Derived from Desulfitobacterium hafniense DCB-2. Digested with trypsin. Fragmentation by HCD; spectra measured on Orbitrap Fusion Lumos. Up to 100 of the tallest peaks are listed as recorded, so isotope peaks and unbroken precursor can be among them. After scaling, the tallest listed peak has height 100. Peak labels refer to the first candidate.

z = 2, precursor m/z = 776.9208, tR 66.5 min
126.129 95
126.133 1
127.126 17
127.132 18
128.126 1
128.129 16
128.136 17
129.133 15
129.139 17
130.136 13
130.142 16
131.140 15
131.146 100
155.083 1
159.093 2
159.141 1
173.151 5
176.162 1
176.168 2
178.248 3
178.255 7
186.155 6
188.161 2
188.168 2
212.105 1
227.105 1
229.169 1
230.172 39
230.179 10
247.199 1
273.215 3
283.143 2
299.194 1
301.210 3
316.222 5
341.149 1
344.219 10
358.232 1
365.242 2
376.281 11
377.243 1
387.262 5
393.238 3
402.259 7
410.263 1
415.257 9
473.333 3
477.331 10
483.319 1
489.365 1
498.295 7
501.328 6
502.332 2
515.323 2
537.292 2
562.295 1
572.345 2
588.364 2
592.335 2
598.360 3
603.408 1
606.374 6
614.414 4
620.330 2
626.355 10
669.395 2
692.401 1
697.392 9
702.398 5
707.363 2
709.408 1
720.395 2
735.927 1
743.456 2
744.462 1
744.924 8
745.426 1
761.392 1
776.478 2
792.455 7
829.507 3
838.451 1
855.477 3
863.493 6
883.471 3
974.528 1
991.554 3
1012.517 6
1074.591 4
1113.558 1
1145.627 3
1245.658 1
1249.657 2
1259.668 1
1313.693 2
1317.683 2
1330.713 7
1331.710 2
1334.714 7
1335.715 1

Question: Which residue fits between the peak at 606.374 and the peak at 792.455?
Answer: Subtraction gives 186.081, which matches the residue mass of tryptophan (W) (186.079).

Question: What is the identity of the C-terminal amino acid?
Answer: K, that is, lysine.

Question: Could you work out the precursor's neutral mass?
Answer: 1551.827 Da, from (m/z − 1.00728) × 2.

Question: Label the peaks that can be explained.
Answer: y_1 (376.281), y_2 (477.331), y_3 (606.374), y_4 (792.455), y_5 (863.493), y_6 (991.554), b_1 (344.219), b_2 (415.257), b_3 (562.295), b_5 (761.392), y_3-H2O (588.364), y_6-NH3 (974.528), y_7-CH4SO (1074.591), y_8-CH4SO (1145.627), b_3-CH4SO (498.295), b_4-CH4SO (626.355), b_5-CH4SO (697.392), b_6-CH4SO (883.471), b_7-CH4SO (1012.517), a_1 (316.222), a_2 (387.262), precursor-CH4SO(2+) (744.924), immonium W (159.093), tag ion (230.172), reporter ion (126.129), reporter ion (126.133), reporter ion (127.126), reporter ion (127.132), reporter ion (128.126), reporter ion (128.129), reporter ion (128.136), reporter ion (129.133), reporter ion (129.139), reporter ion (130.136), reporter ion (130.142), reporter ion (131.140), reporter ion (131.146), precursor-CH4SO(2+) M+1 (745.426)

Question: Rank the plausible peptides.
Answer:
1) [+229.1629]-NAM[+15.9949]QAWETK[+229.1629]	near certain

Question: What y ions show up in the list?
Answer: y1, y2, y3, y4, y5 and y6.

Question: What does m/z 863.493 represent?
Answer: That's y_5 at m/z 863.493, in other words the last 5 residues (AWETK), charge 1+.